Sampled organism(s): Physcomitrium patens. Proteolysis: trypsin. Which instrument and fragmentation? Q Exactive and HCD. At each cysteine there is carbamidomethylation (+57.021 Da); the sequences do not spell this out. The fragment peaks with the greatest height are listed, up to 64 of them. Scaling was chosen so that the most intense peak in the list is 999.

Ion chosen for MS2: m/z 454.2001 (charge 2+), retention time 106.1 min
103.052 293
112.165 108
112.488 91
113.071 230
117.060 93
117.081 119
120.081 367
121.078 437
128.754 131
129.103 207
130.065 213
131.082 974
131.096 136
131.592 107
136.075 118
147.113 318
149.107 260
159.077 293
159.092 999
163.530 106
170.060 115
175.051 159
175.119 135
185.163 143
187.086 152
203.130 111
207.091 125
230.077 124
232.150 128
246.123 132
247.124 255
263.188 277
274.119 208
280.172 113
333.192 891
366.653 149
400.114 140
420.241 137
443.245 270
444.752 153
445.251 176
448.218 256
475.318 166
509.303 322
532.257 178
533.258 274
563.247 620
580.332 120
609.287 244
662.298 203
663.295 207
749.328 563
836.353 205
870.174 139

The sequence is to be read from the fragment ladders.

The precursor appears at m/z 454.2001 with charge 2+; its neutral mass is 906.386 Da.

y series, C-terminal residue first, counted from water plus a proton (19.018):
y1 147.113: +128.095 = K
y2 333.192: +186.079 = W
y3 448.218: +115.026 = D
y4 563.247: +115.029 = D
y5 749.328: +186.081 = W
y6 836.353: +87.025 = S
Spacing between the final y ion and MH+: 71.04 = A

The spectrum is assigned to ASWDDWK, calculated mass 906.387 Da.

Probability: 99%
What each peak is: y1-H2O = 129.10, a2 = 131.08, y1 = 147.11, b2 = 159.08, immonium W = 159.09, y2 = 333.19, y5-NH3 2+ = 366.65, y3 = 448.22, y4 = 563.25, y5 = 749.33, y6 = 836.35